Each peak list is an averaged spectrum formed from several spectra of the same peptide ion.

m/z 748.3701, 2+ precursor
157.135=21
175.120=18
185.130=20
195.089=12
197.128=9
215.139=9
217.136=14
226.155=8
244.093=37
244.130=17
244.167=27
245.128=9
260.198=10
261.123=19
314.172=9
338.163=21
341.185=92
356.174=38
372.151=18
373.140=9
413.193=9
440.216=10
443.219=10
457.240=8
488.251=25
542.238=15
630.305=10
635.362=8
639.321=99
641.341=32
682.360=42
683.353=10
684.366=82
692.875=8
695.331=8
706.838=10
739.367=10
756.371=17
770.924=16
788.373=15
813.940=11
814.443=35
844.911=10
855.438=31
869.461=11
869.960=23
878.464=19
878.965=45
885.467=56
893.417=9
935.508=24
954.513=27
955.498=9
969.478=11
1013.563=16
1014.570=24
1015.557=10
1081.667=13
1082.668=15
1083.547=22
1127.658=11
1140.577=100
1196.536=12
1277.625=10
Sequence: AFHGEVVDFATFR
Reliability: 99%
Intensity explained: 34%
Backbone bonds with an ion: 8 of 12
Annotation:
157.135=21 = n/a
175.120=18 = y1
185.130=20 = n/a
195.089=12 = n/a
197.128=9 = n/a
215.139=9 = n/a
217.136=14 = n/a
226.155=8 = n/a
244.093=37 = n/a
244.130=17 = n/a
244.167=27 = n/a
245.128=9 = n/a
260.198=10 = n/a
261.123=19 = n/a
314.172=9 = int VVD
338.163=21 = b3-H2O
341.185=92 = n/a
356.174=38 = b3
372.151=18 = n/a
373.140=9 = n/a
413.193=9 = b4
440.216=10 = n/a
443.219=10 = int EVVD
457.240=8 = n/a
488.251=25 = n/a
542.238=15 = b5
630.305=10 = y11-H2O²⁺
635.362=8 = n/a
639.321=99 = y11²⁺
641.341=32 = y5
682.360=42 = n/a
683.353=10 = n/a
684.366=82 = n/a
692.875=8 = n/a
695.331=8 = n/a
706.838=10 = n/a
739.367=10 = parent-H2O²⁺
756.371=17 = y6
770.924=16 = n/a
788.373=15 = n/a
813.940=11 = n/a
814.443=35 = n/a
844.911=10 = n/a
855.438=31 = y7
869.461=11 = n/a
869.960=23 = n/a
878.464=19 = n/a
878.965=45 = n/a
885.467=56 = n/a
893.417=9 = n/a
935.508=24 = n/a
954.513=27 = y8
955.498=9 = n/a
969.478=11 = n/a
1013.563=16 = n/a
1014.570=24 = n/a
1015.557=10 = n/a
1081.667=13 = n/a
1082.668=15 = n/a
1083.547=22 = y9
1127.658=11 = n/a
1140.577=100 = y10
1196.536=12 = n/a
1277.625=10 = y11

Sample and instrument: Sample origin: Escherichia coli. Peptide fragmentation: HCD.